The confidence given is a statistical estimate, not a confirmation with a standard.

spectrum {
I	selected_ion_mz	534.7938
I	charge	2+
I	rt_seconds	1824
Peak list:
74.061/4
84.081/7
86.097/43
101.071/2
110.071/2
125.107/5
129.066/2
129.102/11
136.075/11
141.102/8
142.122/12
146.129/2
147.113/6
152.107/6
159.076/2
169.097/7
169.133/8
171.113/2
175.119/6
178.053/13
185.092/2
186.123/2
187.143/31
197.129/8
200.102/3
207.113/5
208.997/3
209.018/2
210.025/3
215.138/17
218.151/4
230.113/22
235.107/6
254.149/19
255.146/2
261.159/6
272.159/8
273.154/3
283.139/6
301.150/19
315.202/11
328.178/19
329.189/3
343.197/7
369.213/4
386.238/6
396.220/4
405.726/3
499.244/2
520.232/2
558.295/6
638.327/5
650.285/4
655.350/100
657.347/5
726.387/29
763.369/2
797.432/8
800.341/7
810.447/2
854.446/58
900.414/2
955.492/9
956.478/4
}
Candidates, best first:
- LTGAAPSAAGPR, firm, 99%
Modifications: none; Elemental formula: C45H77N15O15; Explained intensity: 73%; Backbone bonds with an ion: 8 of 11; Taxon: Amycolatopsis mediterranei; Neutral mass: 1067.573 Da
Peak assignments: y7 (655.35) | y10 (854.45) | immonium L/I (86.10) | a2 (187.14) | y8 (726.39) | internal-TGA (230.11) | b3-H2O (254.15) | internal-TGAA (301.15) | y7^2+ (328.18) | b2 (215.14) | a4 (315.20) | y11 (955.49) | b2-H2O (197.13) | y9 (797.43) | internal-AP-CO (141.10) | b3 (272.16) | b4 (343.20) | internal-AP (169.10) | y1 (175.12) | y6 (558.30) | y7-NH3 (638.33) | immonium T (74.06) | b5-H2O (396.22) | y3 (329.19) | internal-GAA (200.10) | y2-NH3 (255.15) | internal-PS (185.09) | internal-GA-CO (101.07) | internal-TG (159.08) | internal-GA (129.07)

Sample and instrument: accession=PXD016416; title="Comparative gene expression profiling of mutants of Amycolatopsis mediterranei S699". Organism of origin: Amycolatopsis mediterranei S699. Sample details: material: cells. The peptides come from proteins digested with trypsin. MS/MS acquired on Q Exactive.